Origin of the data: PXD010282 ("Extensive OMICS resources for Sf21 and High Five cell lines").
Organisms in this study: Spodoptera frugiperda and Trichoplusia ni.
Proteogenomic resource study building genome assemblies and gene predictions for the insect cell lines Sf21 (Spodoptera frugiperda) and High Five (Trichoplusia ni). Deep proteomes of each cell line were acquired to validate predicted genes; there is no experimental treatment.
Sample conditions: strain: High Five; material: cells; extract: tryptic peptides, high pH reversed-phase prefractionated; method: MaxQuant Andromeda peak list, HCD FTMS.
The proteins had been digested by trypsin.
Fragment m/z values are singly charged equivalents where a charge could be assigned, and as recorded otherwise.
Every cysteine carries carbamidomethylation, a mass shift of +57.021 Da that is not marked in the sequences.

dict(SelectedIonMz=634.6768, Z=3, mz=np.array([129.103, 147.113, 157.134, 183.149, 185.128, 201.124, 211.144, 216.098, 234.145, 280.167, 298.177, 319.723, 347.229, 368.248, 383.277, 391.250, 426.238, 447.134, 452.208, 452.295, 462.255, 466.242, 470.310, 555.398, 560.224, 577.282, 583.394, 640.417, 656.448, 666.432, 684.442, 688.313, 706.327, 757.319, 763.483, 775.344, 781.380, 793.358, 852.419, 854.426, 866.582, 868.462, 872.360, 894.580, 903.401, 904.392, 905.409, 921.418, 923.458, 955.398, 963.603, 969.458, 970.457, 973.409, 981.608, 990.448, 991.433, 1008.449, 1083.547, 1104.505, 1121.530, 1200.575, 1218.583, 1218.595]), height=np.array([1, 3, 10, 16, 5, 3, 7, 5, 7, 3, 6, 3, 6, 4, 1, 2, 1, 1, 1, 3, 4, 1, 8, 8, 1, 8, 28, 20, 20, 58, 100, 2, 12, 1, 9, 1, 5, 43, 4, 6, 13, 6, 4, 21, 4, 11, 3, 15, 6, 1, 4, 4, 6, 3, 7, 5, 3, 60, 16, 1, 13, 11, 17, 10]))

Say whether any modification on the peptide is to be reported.
The answer is no.

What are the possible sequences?
RLLSLTPLSQSEDDLSK
Confidence in the match: confident, 99%

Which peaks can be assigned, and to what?
y1 +K: 147.113
y2 +S: 234.145
y3 +L: 347.229
y4 +D: 462.255
y5 +D: 577.282
y6 +E: 706.327
y7 +S: 793.358
y8 +Q: 921.418
y9 +S: 1008.449
y10 +L: 1121.530
y11 +P: 1218.583
b3 +RLL: 383.277
b4 +S: 470.310
b5 +L: 583.394
b6 +T: 684.442
b7^2 +P: 391.250
b8 +L: 894.580
b9 +S: 981.608
y1-H2O: 129.103
y6-H2O: 688.313
y7-H2O: 775.344
y8-H2O: 903.401
y8-NH3: 904.392
y8-H2O^2: 452.208
y9-H2O: 990.448
y9-NH3: 991.433
y10-NH3: 1104.505
y11-H2O: 1200.575
b4-H2O: 452.295
b6-H2O: 666.432
b7-H2O: 763.483
b9-H2O: 963.603
a5: 555.398
a6: 656.448
a8: 866.582
internal PL-CO: 183.149
internal LS: 201.124
internal PL: 211.144
internal SQ: 216.098
internal PLS-H2O: 280.167
internal PLS: 298.177
internal PLSQ: 426.238
internal SEDD: 447.134

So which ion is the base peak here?
m/z 684.442 corresponds to b6, i.e. the first 6 residues (RLLSLT), charge 1+.